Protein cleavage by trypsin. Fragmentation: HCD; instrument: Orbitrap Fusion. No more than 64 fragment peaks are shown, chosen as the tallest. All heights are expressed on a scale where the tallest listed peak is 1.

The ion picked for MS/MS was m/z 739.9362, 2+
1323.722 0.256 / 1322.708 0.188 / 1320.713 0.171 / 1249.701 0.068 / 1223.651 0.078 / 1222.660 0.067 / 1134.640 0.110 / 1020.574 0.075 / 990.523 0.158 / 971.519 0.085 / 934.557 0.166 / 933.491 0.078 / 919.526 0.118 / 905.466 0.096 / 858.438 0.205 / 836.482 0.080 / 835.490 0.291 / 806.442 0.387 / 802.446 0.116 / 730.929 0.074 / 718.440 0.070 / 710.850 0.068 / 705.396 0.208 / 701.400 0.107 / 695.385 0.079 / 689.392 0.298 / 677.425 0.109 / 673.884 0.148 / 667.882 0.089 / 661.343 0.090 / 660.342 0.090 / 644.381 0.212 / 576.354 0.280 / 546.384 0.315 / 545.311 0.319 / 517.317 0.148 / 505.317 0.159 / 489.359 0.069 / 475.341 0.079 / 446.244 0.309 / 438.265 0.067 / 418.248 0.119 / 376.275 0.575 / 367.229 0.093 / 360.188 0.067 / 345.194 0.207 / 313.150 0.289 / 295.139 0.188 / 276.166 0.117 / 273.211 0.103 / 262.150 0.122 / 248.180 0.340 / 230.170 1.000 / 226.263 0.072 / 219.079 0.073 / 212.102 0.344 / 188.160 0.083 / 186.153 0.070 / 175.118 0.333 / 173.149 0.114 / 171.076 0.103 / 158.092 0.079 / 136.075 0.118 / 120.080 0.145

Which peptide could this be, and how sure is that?
[+229.1629]-DTVVGTMGLK[+229.1629]
Confidence in the match: 99%

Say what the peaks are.
230.170,tag ion
345.194,b1
376.275,y1
418.248,y6++
446.244,b2
489.359,y2
517.317,y8++
545.311,b3
546.384,y3
644.381,b4
677.425,y4
701.400,b5
730.929,prec-H2O++
802.446,b6
835.490,y6
933.491,b7
934.557,y7